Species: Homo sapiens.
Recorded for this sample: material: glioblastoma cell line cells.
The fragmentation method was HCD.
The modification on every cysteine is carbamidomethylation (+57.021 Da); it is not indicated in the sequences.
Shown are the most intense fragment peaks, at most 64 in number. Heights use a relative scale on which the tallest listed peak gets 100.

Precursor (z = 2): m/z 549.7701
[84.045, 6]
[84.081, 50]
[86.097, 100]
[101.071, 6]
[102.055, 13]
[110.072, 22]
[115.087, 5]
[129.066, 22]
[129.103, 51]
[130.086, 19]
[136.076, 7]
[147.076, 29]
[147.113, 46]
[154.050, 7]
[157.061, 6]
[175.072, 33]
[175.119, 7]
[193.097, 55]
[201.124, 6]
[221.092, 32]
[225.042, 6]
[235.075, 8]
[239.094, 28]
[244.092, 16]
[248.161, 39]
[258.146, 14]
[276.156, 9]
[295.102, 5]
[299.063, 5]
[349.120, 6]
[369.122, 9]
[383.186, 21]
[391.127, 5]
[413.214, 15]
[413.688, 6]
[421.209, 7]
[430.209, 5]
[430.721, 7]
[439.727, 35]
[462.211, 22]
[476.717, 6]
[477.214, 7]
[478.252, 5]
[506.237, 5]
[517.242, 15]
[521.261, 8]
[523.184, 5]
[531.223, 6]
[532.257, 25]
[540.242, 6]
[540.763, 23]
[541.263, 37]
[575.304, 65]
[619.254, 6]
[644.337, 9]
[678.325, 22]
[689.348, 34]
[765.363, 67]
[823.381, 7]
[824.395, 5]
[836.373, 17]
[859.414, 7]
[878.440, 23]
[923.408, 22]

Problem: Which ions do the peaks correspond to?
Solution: 147.113 y1, 276.156 y2, 413.214 y3, 678.325 y5, 765.363 y6, 383.186 y6^2+, 878.440 y7, 439.727 y7^2+, 521.261 y8^2+, 221.092 b2, 421.209 b4, 823.381 b7, 476.717 b8^2+, 129.103 y1-H2O, 130.086 y1-NH3, 258.146 y2-H2O, 430.721 y7-H2O^2+, 193.097 a2, 540.763 precursor-H2O^2+, 201.124 int(IS), 84.045 imm(Q-NH3), 84.081 imm(K-NH3), 86.097 imm(L/I), 101.071 imm(Q), 110.072 imm(H), 136.076 imm(Y)

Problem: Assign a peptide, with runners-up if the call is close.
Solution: GYISHQHQ[Deamidated]K
Confidence: confident

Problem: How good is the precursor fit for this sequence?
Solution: Error +0.2 ppm vs. calculated m/z 549.7700.

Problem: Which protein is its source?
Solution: PCI domain-containing protein 2 (PCID2, Q5JVF3), residues 375 to 383.

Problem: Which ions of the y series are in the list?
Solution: y1, y2, y3, y5, y6, y7 and y8.